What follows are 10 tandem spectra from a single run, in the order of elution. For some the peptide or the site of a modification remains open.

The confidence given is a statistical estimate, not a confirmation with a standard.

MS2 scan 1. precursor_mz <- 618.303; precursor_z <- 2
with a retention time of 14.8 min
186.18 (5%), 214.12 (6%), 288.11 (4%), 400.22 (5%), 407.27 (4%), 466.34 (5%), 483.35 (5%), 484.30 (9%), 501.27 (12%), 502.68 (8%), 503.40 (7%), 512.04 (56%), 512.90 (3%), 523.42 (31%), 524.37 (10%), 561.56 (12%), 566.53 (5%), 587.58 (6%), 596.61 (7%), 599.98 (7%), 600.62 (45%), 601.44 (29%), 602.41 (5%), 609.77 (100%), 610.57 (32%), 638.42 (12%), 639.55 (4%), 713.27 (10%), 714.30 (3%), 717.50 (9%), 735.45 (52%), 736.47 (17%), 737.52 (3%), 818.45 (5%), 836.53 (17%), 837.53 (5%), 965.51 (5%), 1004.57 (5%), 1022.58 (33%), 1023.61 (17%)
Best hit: NVGETPN(deam)GYRK 0.98
PTMs: deamidation on N7
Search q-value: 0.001
Organism: Bacteroides thetaiotaomicron
Interpreted peaks: [(609.77, "precursor-H2O^2"), (512.04, "y9^2"), (735.45, "y6"), (1022.58, "y9"), (523.42, "y4"), (836.53, "y7"), (736.47, "y6 13C"), (1023.61, "y9 13C"), (638.42, "y5"), (501.27, "b5"), (561.56, "y10^2"), (713.27, "b7"), (524.37, "y4 13C"), (484.30, "b5-NH3"), (214.12, "b2"), (837.53, "y7 13C"), (186.18, "a2"), (400.22, "b4"), (818.45, "y7-H2O"), (1004.57, "y9-H2O"), (466.34, "y3"), (965.51, "y8"), (639.55, "y5 13C"), (714.30, "b7 13C")]

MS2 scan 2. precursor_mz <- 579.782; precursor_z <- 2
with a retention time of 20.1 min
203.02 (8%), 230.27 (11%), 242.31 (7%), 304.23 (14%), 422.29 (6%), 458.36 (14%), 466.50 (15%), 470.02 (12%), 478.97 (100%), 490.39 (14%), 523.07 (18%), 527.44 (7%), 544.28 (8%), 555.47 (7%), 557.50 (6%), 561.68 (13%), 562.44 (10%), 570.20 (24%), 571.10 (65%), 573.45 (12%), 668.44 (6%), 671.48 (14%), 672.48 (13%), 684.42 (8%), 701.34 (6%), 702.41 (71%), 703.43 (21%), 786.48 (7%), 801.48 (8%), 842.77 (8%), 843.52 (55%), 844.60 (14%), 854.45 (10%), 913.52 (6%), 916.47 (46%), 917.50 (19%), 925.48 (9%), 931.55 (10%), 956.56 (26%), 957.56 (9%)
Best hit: AMIGN(deam)NVSHSK 0.75; alternatively AMIGNN(deam)VSHSK 0.20
Organism: Bacteroides thetaiotaomicron
Interpreted peaks (best match): [(478.97, "y9^2"), (571.10, "precursor-H2O^2"), (843.52, "y8"), (956.56, "y9"), (458.36, "y4"), (671.48, "y6"), (844.60, "y8 13C"), (470.02, "y9-H2O^2"), (925.48, "b9"), (957.56, "y9 13C"), (544.28, "y10^2"), (684.42, "b7-NH3"), (786.48, "y7"), (701.34, "b7"), (422.29, "y8^2"), (557.50, "y5")]

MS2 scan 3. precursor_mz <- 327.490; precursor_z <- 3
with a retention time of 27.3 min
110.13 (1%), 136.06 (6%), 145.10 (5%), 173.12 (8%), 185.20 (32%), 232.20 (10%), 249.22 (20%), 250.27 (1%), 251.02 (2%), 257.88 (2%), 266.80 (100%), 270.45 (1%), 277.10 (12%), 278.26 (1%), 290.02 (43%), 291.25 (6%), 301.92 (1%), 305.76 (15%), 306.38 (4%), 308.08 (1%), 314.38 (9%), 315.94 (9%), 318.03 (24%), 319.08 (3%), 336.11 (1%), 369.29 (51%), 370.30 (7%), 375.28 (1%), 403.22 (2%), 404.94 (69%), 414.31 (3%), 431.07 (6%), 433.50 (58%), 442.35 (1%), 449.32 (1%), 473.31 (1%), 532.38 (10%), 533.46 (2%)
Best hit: N(deam)GYLYHGR 0.98
PTMs: deamidation on N1
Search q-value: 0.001
Organism: Bacteroides thetaiotaomicron
Interpreted peaks: [(266.80, "y4^2"), (404.94, "y6^2"), (433.50, "y7^2"), (369.29, "y3"), (185.20, "y3^2"), (318.03, "b3-H2O"), (532.38, "y4"), (232.20, "y2"), (173.12, "b2"), (370.30, "y3 13C"), (136.06, "Imm-Y"), (145.10, "a2"), (533.46, "y4 13C")]

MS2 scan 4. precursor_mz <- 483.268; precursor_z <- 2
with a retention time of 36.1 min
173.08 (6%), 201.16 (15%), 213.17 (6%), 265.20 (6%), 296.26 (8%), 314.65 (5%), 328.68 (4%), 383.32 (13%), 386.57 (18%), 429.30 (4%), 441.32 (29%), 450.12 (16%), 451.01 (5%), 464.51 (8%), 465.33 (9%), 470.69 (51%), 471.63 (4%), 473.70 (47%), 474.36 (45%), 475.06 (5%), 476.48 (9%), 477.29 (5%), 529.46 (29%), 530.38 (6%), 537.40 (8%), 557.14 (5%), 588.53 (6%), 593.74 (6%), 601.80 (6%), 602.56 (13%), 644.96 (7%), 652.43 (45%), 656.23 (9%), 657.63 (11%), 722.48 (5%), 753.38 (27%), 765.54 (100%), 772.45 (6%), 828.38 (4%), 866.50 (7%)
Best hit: VTIN(deam)GAYVK 0.99
PTMs: deamidation on N4
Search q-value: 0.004
Organism: Bacteroides thetaiotaomicron
Interpreted peaks: [(765.54, "y7"), (474.36, "precursor-H2O^2"), (652.43, "y6"), (201.16, "b2"), (383.32, "y7^2"), (537.40, "y5"), (296.26, "b3-H2O"), (866.50, "y8"), (429.30, "b4")]

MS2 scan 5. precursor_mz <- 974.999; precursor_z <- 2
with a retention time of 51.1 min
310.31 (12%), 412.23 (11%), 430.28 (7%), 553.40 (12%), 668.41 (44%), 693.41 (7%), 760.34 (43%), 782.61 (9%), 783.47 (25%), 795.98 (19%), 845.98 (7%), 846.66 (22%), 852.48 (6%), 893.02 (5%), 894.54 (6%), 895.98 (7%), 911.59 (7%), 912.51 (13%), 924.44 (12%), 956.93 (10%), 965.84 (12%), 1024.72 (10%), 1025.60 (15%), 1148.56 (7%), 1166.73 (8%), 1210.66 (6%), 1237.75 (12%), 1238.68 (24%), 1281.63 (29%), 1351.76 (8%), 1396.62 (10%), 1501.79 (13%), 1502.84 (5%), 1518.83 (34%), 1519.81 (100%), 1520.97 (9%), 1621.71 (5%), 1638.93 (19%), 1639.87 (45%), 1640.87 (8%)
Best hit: TGVTAPAINVIEN(deam)DKDYK 0.99
PTMs: deamidation on N13
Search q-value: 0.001
Organism: Bacteroides thetaiotaomicron
Interpreted peaks: [(1519.81, "y13"), (1639.87, "b16"), (668.41, "y5"), (760.34, "y13^2"), (1281.63, "b13"), (783.47, "y6"), (1238.68, "y10"), (846.66, "y15^2"), (795.98, "y14^2"), (1025.60, "y8"), (1501.79, "y13-H2O"), (912.51, "y7"), (965.84, "precursor-H2O^2"), (310.31, "y2"), (924.44, "y17^2 or b10"), (553.40, "y4"), (412.23, "b5-H2O"), (1520.97, "y13 13C"), (1166.73, "b12"), (1351.76, "y11"), (1640.87, "b16 13C"), (430.28, "b5"), (693.41, "b8-H2O"), (895.98, "y16^2"), (894.54, "y7-H2O"), (893.02, "b17-H2O^2")]

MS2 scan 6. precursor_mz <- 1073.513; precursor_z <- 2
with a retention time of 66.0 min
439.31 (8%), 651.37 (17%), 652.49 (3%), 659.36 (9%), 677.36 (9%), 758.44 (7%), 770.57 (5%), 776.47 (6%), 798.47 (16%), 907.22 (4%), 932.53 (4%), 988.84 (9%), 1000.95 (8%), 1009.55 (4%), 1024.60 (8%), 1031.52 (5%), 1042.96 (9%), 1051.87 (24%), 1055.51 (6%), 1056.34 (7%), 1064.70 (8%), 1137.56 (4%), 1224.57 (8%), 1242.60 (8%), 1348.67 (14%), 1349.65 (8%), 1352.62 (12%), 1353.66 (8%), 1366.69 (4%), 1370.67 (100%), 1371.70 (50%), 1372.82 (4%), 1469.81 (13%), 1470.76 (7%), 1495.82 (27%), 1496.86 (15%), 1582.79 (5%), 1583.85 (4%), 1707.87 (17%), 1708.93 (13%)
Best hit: VAYTELVPEITQEPDYEK with a sodium ion in place of a proton (+21.982 Da) (unlocalised) 0.90
Organism: Bacteroides thetaiotaomicron
Interpreted peaks: [(1370.67, "y11"), (1371.70, "y11 13C"), (1495.82, "b13"), (651.37, "y5"), (1707.87, "b15"), (1496.86, "b13 13C"), (1348.67, "b12-H2O"), (1469.81, "y12"), (1708.93, "b15 13C"), (1352.62, "y11-H2O"), (677.36, "b6"), (659.36, "b6-H2O"), (988.84, "y16^2"), (1064.70, "precursor-H2O^2"), (439.31, "y3"), (1024.60, "b9"), (758.44, "b7-H2O"), (1470.76, "y12 13C"), (776.47, "b7"), (1582.79, "y13"), (907.22, "y15^2"), (1583.85, "y13 13C"), (1137.56, "b10"), (1009.55, "y8"), (1366.69, "b12"), (652.49, "y5 13C")]

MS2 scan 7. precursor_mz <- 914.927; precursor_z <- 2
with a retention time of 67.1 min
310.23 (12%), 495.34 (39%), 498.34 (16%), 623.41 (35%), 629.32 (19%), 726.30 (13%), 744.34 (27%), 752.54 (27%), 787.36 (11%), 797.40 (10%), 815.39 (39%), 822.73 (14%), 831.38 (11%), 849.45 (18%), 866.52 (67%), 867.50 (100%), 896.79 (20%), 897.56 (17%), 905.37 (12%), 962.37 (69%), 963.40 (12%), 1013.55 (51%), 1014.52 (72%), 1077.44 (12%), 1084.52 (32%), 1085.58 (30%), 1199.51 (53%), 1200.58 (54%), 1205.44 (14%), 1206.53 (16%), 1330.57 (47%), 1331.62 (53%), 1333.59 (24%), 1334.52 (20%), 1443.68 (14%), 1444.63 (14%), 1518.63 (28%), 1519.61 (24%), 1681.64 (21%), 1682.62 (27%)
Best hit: LAAEIMDAFN(deam)EQGGAYK 0.95
PTMs: deamidation on N10
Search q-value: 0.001
Organism: Bacteroides thetaiotaomicron
Interpreted peaks: [(867.50, "y8"), (1014.52, "y9"), (962.37, "b9"), (1200.58, "y11"), (1331.62, "y12"), (495.34, "y5"), (815.39, "b8"), (623.41, "y6"), (1085.58, "y10"), (1682.62, "b16"), (752.54, "y7"), (744.34, "b7"), (629.32, "b6"), (849.45, "y8-H2O or y16-H2O^2"), (1206.53, "b11"), (498.34, "b5"), (822.73, "y15^2"), (1444.63, "y13"), (726.30, "b7-H2O"), (963.40, "b9 13C"), (310.23, "y2"), (1077.44, "b10"), (787.36, "y14^2 or a8"), (797.40, "b8-H2O")]

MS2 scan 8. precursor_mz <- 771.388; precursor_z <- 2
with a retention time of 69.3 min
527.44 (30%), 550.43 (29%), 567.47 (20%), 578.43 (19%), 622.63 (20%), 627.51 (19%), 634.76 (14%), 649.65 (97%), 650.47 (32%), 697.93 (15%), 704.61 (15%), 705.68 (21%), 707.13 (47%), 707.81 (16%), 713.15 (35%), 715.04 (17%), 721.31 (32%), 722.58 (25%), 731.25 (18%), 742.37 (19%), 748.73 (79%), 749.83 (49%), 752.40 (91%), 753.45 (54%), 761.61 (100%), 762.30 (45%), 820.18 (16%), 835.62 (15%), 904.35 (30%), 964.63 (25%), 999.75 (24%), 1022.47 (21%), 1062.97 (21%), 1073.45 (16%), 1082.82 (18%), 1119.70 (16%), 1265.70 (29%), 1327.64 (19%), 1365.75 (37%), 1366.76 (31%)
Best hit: MYAIVEIN(deam)GQQFK 0.40
Interpreted peaks: [(762.30, "precursor-H2O^2"), (550.43, "y4"), (964.63, "y8"), (722.58, "y6"), (578.43, "b5"), (835.62, "y7")]

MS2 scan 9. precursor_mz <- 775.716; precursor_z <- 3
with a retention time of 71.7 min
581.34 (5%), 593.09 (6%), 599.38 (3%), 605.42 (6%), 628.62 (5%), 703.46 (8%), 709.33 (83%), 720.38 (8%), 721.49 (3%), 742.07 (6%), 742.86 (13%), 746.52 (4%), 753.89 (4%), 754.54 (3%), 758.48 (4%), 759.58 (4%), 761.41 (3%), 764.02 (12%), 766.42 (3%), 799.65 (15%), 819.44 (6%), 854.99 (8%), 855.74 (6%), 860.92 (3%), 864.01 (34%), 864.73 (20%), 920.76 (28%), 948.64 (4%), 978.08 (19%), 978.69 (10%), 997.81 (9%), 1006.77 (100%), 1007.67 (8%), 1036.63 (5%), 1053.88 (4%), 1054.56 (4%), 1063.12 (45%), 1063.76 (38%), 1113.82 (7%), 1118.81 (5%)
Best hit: VTIGDIEDNIAHVEVN(deam)GTHYK 0.98
PTMs: deamidation on N16
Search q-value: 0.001
Interpreted peaks: [(1006.77, "y18^2"), (709.33, "y19^3"), (1063.12, "y19^2"), (864.01, "y15^2"), (920.76, "y16^2"), (978.08, "y17^2"), (799.65, "y14^2"), (742.86, "y20^3"), (997.81, "y18-H2O^2 or y18-NH3^2"), (720.38, "y6"), (1113.82, "y20^2"), (593.09, "y10^2"), (742.07, "y13^2"), (605.42, "y5"), (819.44, "y7"), (581.34, "b6-H2O"), (628.62, "y11^2"), (753.89, "b14^2"), (948.64, "y8"), (860.92, "b16^2"), (721.49, "y6 13C"), (599.38, "b6")]

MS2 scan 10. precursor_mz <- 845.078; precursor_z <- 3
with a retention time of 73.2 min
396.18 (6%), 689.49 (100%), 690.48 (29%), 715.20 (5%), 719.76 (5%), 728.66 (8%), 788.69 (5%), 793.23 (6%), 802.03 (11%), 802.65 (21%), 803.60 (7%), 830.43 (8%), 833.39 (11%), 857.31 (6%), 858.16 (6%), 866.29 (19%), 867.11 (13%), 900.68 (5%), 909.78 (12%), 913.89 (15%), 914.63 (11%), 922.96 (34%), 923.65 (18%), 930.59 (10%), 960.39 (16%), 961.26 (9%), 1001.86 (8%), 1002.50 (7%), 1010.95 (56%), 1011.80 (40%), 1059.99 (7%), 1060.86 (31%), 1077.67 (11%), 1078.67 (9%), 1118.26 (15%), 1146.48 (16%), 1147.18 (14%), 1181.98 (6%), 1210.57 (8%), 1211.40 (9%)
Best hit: IGAGDVTTDQQ(deam)HTMFQLPFGAAAR 0.45; alternatively IGAGDVTTDQ(deam)QHTMFQLPFGAAAR 0.30; alternatively IGAGDVTTDQQHTMFQ(deam)LPFGAAAR 0.15
Organism: Bacteroides thetaiotaomicron
Interpreted peaks (best match): [(689.49, "y7"), (1010.95, "y18^2"), (922.96, "b17^2"), (1060.86, "y19^2"), (690.48, "y7 13C"), (802.65, "y8 or b15^2"), (866.29, "b16^2"), (960.39, "y17^2"), (1146.48, "y21^2"), (1118.26, "y20^2"), (909.78, "y16^2"), (1077.67, "y10"), (930.59, "y9"), (1078.67, "y10 13C"), (1210.57, "y23^2"), (830.43, "b9"), (396.18, "b5-H2O"), (1181.98, "y22^2")]

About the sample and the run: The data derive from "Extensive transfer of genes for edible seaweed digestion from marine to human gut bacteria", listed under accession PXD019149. Organism: Bacteroides thetaiotaomicron. Bacteroides thetaiotaomicron strain 3731 was grown on seaweed-derived carrageenan or galactose as the sole carbon source, in triplicate. Soluble, secreted and membrane proteomes were enriched and analysed by LC-MS/MS to find proteins used in seaweed polysaccharide degradation. Sample details: strain: 3731. Digest: trypsin. Spectra were acquired by CID fragmentation; the instrument was LTQ Orbitrap Classic. Expect fragment mass errors of up to 0.5 m/z.